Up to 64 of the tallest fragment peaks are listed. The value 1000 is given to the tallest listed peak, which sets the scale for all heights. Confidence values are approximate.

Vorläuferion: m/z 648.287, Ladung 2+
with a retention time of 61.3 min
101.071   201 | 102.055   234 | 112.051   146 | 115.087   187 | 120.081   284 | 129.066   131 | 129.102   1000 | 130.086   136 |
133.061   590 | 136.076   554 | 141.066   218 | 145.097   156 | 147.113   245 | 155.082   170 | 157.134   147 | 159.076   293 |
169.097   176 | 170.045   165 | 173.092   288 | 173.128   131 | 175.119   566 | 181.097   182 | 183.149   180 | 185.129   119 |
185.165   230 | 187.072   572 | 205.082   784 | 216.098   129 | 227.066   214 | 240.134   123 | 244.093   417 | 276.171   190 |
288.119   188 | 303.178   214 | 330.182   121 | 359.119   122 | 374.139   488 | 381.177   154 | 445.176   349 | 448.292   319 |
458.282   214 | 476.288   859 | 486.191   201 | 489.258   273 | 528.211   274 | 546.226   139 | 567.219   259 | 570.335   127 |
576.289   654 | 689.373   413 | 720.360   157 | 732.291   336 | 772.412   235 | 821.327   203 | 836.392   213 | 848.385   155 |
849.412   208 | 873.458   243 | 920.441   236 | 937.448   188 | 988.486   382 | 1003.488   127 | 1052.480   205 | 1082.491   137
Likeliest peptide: DQDTM[Oxidation]LSWQR - secure, 99%
Mods: oxidation on M5
Calculated mass: 1294.5612 Da
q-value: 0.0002
Precursor neutral mass: 1294.559 Da
Residues the ladder does not order: D1-Q2, T4-M5
Fragment matches: y1 175.12; y2 303.18; y3 489.26; y4 576.29; y5 689.37; y7 937.45; y8 1052.48; b2 244.09; b3 359.12; y6-CH4SO 772.41; y7-CH4SO 873.46; y8-CH4SO 988.49; b2-NH3 227.07; a2 216.10; imm(Q) 101.07

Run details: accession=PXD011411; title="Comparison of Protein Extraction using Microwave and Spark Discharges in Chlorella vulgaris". Taxonomy: Chlorella vulgaris. Sample details: material: whole cells; treatment: spark discharge; extract: pellet; time: directly processed. Peptides were generated by digestion with trypsin. Instrument = Q Exactive; fragmentation = HCD.